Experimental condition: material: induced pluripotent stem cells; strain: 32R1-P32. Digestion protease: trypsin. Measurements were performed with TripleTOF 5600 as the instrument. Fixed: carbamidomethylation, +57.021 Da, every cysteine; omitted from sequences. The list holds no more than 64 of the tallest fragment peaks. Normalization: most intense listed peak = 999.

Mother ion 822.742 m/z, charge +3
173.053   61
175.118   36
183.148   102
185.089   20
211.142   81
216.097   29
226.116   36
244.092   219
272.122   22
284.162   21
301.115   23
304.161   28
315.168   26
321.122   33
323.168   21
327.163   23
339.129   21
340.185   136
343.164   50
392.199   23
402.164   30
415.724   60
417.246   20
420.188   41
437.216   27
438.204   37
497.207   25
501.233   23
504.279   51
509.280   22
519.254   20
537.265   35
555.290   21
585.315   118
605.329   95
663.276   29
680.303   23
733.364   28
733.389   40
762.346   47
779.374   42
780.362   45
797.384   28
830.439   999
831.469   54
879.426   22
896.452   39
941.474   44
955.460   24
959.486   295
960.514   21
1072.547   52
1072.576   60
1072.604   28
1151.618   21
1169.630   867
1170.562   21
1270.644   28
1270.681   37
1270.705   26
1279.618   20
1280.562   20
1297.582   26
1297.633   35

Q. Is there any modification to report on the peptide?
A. No, none to report.

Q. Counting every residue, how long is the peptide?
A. 24 amino acid residues.

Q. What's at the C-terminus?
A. Arginine, i.e. R.

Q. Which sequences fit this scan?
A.
1. DGAVNGPSVVGDQTPIEPQTSIER (0.99)

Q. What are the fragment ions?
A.
mz,ion
830.439,y7
1169.630,y10
959.486,y8
244.092,b3
585.315,y10(2+)
605.329,y5
173.053,b2
1072.576,y9
415.724,y7(2+)
504.279,y4
343.164,b4
780.362,b9-17
941.474,y8-18
779.374,b9-18
733.389,y6
896.452,b10
1270.681,y11
175.118,y1
402.164,int GDQT
216.097,a3
304.161,y2
797.384,b9
315.168,a4
497.207,b6-17
301.115,int GDQ
680.303,b8-18
879.426,b10-17
284.162,int PSV
1151.618,y10-18
1279.618,b14-18
1280.562,b14-17
417.246,y3

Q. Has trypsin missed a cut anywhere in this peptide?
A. Missed sites: 0.

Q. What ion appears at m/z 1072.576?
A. The identity of the m/z 1072.576 peak is y9: the last 9 residues (IEPQTSIER), charge 1+.

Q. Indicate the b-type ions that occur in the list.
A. b2, b3, b4, b9 and b10.